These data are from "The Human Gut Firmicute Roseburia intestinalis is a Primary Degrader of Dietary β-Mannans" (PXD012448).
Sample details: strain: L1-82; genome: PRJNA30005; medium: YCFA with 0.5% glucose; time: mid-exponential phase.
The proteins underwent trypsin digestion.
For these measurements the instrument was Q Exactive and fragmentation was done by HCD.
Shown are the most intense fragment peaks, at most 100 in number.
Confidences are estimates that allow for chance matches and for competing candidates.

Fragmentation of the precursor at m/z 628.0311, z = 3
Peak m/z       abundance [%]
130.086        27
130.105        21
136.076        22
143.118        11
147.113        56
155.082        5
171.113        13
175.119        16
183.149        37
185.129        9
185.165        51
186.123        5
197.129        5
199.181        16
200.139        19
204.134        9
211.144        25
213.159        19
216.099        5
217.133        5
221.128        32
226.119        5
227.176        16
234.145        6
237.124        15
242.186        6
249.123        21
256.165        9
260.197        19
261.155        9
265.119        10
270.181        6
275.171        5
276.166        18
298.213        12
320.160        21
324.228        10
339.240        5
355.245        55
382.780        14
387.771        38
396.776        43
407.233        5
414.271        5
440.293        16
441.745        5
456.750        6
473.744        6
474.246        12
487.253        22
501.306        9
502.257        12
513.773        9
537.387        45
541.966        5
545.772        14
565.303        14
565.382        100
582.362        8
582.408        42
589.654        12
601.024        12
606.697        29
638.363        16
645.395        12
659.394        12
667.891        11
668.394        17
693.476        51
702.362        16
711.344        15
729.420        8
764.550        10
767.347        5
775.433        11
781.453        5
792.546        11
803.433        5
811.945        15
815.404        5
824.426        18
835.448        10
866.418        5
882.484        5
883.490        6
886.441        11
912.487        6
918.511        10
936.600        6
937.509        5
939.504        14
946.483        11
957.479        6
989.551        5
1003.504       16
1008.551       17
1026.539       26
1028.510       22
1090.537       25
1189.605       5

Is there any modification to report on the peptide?
Yes, this peptide has oxidation on M15.

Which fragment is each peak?
130.09 [y1-NH3], 147.11 [y1], 242.19 [y2-H2O], 260.20 [y2], 339.24 [int. PLK], 355.25 [b3], 387.77 [b7-H2O++], 396.78 [b7++], 407.23 [y3], 414.27 [y4-CH4SO], 440.29 [b8++], 441.75 [y8-CH4SO++], 473.74 [y8++], 501.31 [y5-CH4SO], 502.26 [y9++], 513.77 [y10-CH4SO++], 537.39 [a5], 545.77 [y10++], 565.30 [y5], 565.38 [b5], 582.36 [int. PLKVSG], 606.70 [parent-CH4SO+++], 638.36 [y6-CH4SO], 659.39 [b12++], 693.48 [b6], 702.36 [y6], 729.42 [b14-H2O++], 764.55 [a7], 792.55 [b7], 803.43 [b15-NH3++], 811.95 [b15++], 882.48 [y8-CH4SO], 883.49 [y8-CH4SO iso1], 936.60 [b9], 939.50 [y9-CH4SO], 946.48 [y8], 1003.50 [y9], 1026.54 [y10-CH4SO], 1090.54 [y10], 1189.61 [y11]

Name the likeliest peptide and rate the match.
RVVPLKVSGPFHSAM(ox)LK, 99%
Probable second peptide in the scan: ILAAANVNPDTR (2+), giving 175.12 [y1], 227.18 [b2], 276.17 [y2], 298.21 [b3], 815.40 [y7], 886.44 [y8], 957.48 [y9], 1028.51 [y10]